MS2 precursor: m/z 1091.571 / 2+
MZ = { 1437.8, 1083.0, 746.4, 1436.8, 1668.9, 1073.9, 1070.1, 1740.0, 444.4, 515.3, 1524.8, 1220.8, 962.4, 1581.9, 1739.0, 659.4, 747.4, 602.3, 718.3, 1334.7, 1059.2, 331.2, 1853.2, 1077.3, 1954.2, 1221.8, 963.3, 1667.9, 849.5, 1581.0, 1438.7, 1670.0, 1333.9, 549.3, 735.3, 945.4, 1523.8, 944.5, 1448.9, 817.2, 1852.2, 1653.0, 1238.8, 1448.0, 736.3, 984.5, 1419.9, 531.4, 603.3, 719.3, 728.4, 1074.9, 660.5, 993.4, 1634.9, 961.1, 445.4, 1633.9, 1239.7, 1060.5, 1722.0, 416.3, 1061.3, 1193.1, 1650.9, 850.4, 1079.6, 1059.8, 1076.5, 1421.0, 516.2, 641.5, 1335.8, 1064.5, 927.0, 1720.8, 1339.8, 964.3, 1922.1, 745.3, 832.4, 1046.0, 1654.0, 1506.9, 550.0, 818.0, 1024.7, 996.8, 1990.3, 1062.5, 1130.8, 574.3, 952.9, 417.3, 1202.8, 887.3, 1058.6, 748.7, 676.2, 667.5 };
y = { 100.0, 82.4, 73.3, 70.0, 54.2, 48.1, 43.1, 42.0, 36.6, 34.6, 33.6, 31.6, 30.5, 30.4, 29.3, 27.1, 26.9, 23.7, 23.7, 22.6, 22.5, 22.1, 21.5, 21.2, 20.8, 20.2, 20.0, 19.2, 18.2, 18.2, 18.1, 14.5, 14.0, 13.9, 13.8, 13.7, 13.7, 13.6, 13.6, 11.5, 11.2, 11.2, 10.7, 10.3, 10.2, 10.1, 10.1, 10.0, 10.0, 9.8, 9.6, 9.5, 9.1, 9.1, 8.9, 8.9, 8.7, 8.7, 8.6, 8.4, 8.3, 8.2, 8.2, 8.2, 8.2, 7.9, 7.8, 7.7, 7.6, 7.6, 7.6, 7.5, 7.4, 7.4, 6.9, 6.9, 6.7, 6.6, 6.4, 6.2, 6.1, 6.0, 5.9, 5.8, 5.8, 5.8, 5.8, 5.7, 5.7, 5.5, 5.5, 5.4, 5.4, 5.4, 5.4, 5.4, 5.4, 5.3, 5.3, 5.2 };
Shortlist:
1) [TMT6plex]-TLASGSPTFEINWSSLSR	99%
Chemical formula: C94[13C]4H153N24[15N]O31; Theoretical neutral mass: 2181.1269 Da; Matched intensity: 41%; Backbone bonds with an ion: 11 of 17; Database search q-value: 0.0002; Source protein: Zeta toxin (PAPYR_9792, A0ABQ8U7K6); Protein's organism: Paratrimastix pyriformis; Measured neutral mass: 2181.127 Da; Residues the ladder does not order: P7-T8, F9-E10, S14-R18
What each peak is: 549.3 = y5; 735.3 = y6; 849.5 = y7; 962.4 = y8; 1238.8 = y10; 1436.8 = y12; 1523.8 = y13; 1667.9 = y15; 331.2 = b1; 444.4 = b2; 515.3 = b3; 602.3 = b4; 659.4 = b5; 746.4 = b6; 944.5 = b8; 1633.9 = b13; 718.3 = y6-NH3; 832.4 = y7-NH3; 1506.9 = y13-NH3; 728.4 = b6-H2O; 416.3 = a2; 574.3 = a4; 1083.0 = parent-H2O++; 445.4 = b2 M+1; 516.2 = b3 M+1; 603.3 = b4 M+1; 660.5 = b5 M+1; 719.3 = y6-NH3 M+1; 747.4 = b6 M+1; 850.4 = y7 M+1; 963.3 = y8 M+1; 1239.7 = y10 M+1; 1634.9 = b13 M+1

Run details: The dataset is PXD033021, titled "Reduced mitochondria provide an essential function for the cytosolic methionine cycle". The sample was taken from Paratrimastix pyriformis. Sample details: material: cells; tmt channels: differential centrifugation subcellular fractions (LOPIT). The peptides come from proteins digested with trypsin. The fragmentation method was CID, and the measurements were made on Orbitrap Fusion. Low-resolution MS/MS; allow 0.5 m/z on fragment masses.